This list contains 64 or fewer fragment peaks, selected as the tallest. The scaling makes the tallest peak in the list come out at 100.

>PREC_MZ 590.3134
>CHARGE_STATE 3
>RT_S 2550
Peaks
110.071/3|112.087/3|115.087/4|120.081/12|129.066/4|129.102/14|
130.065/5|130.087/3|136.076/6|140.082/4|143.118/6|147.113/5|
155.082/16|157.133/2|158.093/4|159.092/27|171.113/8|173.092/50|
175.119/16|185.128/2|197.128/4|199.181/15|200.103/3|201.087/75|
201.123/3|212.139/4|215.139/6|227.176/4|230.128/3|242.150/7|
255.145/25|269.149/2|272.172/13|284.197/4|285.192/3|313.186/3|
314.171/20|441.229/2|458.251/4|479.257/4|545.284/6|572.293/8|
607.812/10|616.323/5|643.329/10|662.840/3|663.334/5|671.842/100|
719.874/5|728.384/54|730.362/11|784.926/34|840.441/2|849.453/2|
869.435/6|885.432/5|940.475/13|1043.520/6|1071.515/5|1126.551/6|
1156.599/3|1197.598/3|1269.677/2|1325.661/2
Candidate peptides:
1. AELLGAAWARNASWPR, 99%
PTMs: none
Formula: C80H121N25O21
Precursor mass error: +0.8 ppm
Explained peaks: 112.087 imm(R-NH3), 129.066 internal GA, 143.118 internal LG-CO, 158.093 y1-NH3, 159.092 imm(W), 171.113 internal LG, 173.092 a2, 175.119 y1, 199.181 internal LL-CO, 200.103 internal GAA, 201.087 b2, 227.176 internal LL, 242.150 internal LGA, 255.145 y2-NH3, 272.172 y2, 284.197 internal LLG, 313.186 internal LGAA, 314.171 b3, 441.229 y3-NH3, 458.251 y3, 479.257 y8^2+, 545.284 y4, 572.293 y9^2+, 607.812 y10^2+, 616.323 y5, 643.329 y11^2+, 662.840 y12-H2O^2+, 663.334 y12-NH3^2+, 671.842 y12^2+, 719.874 y13-NH3^2+, 728.384 y13^2+, 730.362 y6, 784.926 y14^2+, 840.441 y15-H2O^2+, 849.453 y15^2+, 869.435 y7-NH3, 940.475 y8-NH3, 1126.551 y9-NH3, 1197.598 y10-NH3, 1325.661 y12-NH3

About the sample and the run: Sample details: run type: standard. The experiment used HCD for fragmentation. The sample consists of synthetic peptides.